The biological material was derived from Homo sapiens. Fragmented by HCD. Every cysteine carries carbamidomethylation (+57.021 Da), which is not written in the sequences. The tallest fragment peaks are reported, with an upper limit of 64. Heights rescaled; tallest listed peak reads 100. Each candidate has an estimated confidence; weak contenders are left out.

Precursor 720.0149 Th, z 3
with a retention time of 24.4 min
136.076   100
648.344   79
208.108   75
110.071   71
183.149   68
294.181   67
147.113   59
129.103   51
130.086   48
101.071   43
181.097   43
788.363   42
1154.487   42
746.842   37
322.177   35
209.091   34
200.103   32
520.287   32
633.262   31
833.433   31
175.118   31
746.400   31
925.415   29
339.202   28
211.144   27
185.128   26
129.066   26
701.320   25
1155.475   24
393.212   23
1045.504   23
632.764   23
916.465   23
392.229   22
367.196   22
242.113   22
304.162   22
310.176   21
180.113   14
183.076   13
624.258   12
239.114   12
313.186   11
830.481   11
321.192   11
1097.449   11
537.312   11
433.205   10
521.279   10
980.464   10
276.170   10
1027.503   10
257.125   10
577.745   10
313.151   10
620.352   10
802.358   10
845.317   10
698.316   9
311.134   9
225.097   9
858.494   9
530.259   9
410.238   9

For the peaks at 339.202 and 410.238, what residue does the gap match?
The spacing comes out at 71.036. That corresponds to alanine (A), residue mass 71.037.

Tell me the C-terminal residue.
Lysine, written K.

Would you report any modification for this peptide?
No.

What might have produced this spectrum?
QPIAQQPLQGGDHSGNYGYK
How sure: 99%

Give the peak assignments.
[(101.071, "a1"), (110.071, "imm(H)"), (129.103, "y1-18"), (130.086, "y1-17"), (136.076, "imm(Y)"), (147.113, "y1"), (183.149, "internal PI-28"), (185.128, "internal IA"), (200.103, "internal AQ"), (208.108, "b2-18"), (209.091, "b2-17"), (211.144, "internal PI"), (225.097, "internal HS"), (257.125, "y4-17^2"), (310.176, "y2"), (313.186, "internal IAQ"), (321.192, "b3-18"), (322.177, "b3-17"), (339.202, "b3"), (367.196, "y3"), (392.229, "b4-18"), (393.212, "b4-17"), (410.238, "b4"), (520.287, "b5-18"), (530.259, "y4"), (577.745, "y11^2"), (632.764, "y12-18^2"), (633.262, "y12-17^2"), (648.344, "b6-18"), (698.316, "y13^2"), (701.320, "y6"), (746.842, "y14^2"), (788.363, "y7"), (802.358, "y15-17^2"), (925.415, "y8"), (1097.449, "y10"), (1154.487, "y11")]

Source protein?
Heterogeneous nuclear ribonucleoprotein Q (SYNCRIP, O60506), residues 588 to 607.

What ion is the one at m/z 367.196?
Ion y3 is the peak at m/z 367.196: the last 3 residues (GYK), charge 1+.

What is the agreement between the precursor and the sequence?
By calculation the m/z is 720.0153, which means an error of -0.5 ppm.